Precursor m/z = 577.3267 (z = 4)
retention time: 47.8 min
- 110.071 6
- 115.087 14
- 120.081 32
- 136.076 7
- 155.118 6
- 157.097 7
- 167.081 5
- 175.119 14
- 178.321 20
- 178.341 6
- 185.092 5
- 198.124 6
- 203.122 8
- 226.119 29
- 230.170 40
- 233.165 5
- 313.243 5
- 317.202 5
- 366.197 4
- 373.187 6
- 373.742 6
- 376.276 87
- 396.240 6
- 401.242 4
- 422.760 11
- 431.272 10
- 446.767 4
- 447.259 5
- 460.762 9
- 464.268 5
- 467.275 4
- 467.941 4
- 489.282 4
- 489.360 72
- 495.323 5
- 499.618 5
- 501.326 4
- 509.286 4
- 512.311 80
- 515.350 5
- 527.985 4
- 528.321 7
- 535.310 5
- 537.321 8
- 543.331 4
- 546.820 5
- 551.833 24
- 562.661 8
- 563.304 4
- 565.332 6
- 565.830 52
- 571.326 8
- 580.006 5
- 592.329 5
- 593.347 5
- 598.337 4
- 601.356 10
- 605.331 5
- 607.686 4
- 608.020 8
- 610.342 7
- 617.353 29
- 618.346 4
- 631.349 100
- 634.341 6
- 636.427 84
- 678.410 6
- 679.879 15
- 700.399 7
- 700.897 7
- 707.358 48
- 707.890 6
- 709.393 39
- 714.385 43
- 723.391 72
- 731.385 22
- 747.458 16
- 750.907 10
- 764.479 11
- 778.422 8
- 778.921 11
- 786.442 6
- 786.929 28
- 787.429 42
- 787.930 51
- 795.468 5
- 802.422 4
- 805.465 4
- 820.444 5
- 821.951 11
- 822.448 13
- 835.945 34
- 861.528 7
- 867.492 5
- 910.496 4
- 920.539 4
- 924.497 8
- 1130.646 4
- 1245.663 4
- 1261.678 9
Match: YK(+229.16)NREPLMPSPQFIK(+229.16) 90%
Mods: a TMT 6/10/11-plex tag on K2 and a TMT 6/10/11-plex tag on K15; Calculated mass: 2305.3022 Da; Precursor error: -10.6 ppm; Backbone bonds with an ion: 11 of 14; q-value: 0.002; Observed mass: 2305.278 Da
Peak identities: 120.081: F immonium; 136.076: Y immonium; 157.097: int. PS-CO; 167.081: int. PS-H2O; 185.092: int. PS; 198.124: int. PQ-CO; 226.119: int. PQ; 230.170: tag ion; 373.187: int. PQF; 376.276: y1; 396.240: b4++; 422.760: y5-NH3++; 431.272: y5++; 460.762: b5++; 489.360: y2; 509.286: b6++; 565.830: b7++; 617.353: b3-H2O; 618.346: b3-NH3; 631.349: b8++; 636.427: y3; 679.879: b9++; 714.385: b10-H2O++; 723.391: b10++; 747.458: y4-NH3; 764.479: y4; 835.945: b12++; 861.528: y5; 1130.646: b7; 1261.678: b8

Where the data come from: The sample comes from Homo sapiens. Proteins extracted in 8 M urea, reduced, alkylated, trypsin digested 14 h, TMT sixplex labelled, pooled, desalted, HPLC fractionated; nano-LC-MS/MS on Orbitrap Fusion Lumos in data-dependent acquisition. Conditions of this sample: material: cultured cells. Proteins were cut into peptides with trypsin. Setup: Orbitrap Fusion Lumos, HCD.